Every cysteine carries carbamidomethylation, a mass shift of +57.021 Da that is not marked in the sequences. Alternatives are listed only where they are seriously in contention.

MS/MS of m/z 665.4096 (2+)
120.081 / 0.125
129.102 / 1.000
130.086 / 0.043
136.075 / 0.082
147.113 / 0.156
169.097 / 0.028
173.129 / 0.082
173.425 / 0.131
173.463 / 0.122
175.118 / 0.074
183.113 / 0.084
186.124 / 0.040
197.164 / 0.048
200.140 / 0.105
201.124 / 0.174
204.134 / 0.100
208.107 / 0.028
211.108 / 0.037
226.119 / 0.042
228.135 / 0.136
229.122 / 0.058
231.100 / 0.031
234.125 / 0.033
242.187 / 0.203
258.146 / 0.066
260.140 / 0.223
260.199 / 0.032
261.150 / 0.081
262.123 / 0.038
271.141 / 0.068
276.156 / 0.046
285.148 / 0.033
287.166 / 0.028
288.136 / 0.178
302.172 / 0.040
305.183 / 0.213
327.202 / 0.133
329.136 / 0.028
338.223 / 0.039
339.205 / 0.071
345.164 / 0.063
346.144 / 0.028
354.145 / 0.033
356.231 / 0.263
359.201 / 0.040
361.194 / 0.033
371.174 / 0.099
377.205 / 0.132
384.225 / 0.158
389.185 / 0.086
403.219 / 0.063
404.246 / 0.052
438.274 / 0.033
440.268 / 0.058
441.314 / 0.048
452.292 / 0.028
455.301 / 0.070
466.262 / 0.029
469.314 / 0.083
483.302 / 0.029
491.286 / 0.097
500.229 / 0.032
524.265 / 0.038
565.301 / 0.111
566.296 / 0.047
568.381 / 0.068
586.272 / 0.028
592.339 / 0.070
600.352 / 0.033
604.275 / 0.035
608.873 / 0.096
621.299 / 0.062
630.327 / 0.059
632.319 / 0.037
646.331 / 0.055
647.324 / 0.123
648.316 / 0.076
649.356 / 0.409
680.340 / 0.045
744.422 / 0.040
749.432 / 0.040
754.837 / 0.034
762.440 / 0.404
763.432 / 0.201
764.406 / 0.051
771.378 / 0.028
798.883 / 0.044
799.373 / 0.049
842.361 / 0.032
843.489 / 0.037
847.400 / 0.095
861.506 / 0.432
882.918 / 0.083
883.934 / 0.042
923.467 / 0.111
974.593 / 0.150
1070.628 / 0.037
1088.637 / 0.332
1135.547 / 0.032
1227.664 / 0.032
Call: IKNIVIGTSVTGK (prob. 0.99)
Mods: none | Chemical formula: C59H108N16O18 | Calculated monoisotopic mass: 1328.8028 Da | Mass error: +1.4 ppm | Matched intensity: 50% | Precursor neutral mass: 1328.805 Da
Ion assignments:
129.102,y1-H2O+
861.506,y9+
649.356,y7+
762.440,y8+
1088.637,y11+
356.231,b3+
305.183,y3+
242.187,b2+
147.113,y1+
974.593,y10+
327.202,internal NIV
204.134,y2+
491.286,y5+
608.873,y12++
469.314,b4+
339.205,b3-NH3+
592.339,y6+
455.301,internal KNIV
568.381,b5+
258.146,internal VTG
404.246,y4+
130.086,y1-NH3+
744.422,y8-H2O+
186.124,y2-H2O+
338.223,b3-H2O+
632.319,y7-NH3+
843.489,y9-H2O+
1070.628,y11-H2O+
600.352,y12-NH3++
452.292,b4-NH3+

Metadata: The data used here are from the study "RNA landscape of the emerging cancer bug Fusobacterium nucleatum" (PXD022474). Species sampled: Fusobacterium nucleatum subsp. nucleatum ATCC 23726. Recorded for this sample: strain: ATCC 23726. Digestion of the proteins employed trypsin. The instrument in this experiment was Orbitrap Fusion; ions were fragmented by HCD.